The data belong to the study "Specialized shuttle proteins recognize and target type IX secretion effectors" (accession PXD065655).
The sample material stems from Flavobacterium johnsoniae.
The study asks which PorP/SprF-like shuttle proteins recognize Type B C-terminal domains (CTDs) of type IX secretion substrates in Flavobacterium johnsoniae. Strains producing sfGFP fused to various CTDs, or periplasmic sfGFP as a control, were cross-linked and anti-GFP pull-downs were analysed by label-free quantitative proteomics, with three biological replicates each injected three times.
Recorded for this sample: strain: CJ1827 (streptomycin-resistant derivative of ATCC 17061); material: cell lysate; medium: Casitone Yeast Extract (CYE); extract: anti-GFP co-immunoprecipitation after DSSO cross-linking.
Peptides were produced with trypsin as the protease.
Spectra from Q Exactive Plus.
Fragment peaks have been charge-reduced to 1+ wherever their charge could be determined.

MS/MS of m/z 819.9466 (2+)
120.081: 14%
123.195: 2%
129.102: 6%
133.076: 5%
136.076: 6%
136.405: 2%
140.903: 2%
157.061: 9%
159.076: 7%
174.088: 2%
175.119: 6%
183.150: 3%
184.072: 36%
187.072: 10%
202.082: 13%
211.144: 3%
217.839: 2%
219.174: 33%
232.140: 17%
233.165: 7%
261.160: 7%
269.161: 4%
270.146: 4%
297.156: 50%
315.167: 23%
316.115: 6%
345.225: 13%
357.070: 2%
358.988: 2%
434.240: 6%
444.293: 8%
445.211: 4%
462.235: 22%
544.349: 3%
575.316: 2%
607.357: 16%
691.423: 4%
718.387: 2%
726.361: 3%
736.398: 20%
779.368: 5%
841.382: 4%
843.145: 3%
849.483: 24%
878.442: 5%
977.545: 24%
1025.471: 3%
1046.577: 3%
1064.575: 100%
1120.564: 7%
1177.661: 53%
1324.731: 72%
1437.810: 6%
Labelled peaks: 1064.58 -> y(9); 1324.73 -> y(11); 1177.66 -> y(10); 297.16 -> b(3)-H2O; 184.07 -> b(2)-H2O; 849.48 -> y(7); 977.55 -> y(8); 315.17 -> b(3); 462.24 -> b(4); 736.40 -> y(6); 232.14 -> y(2); 607.36 -> y(5); 120.08 -> F immonium; 202.08 -> b(2); 345.23 -> y(3); 444.29 -> y(4); 233.17 -> int(IF-CO); 261.16 -> int(IF); 434.24 -> a(4); 175.12 -> y(1); 136.08 -> Y immonium; 1437.81 -> y(12); 718.39 -> y(6)-H2O; 575.32 -> b(5); 174.09 -> a(2)
Matches:
- [Carbamidomethyl]-GSIFLSQLEYVIGR (confidence 0.70)
Neutral mass: 1637.879 Da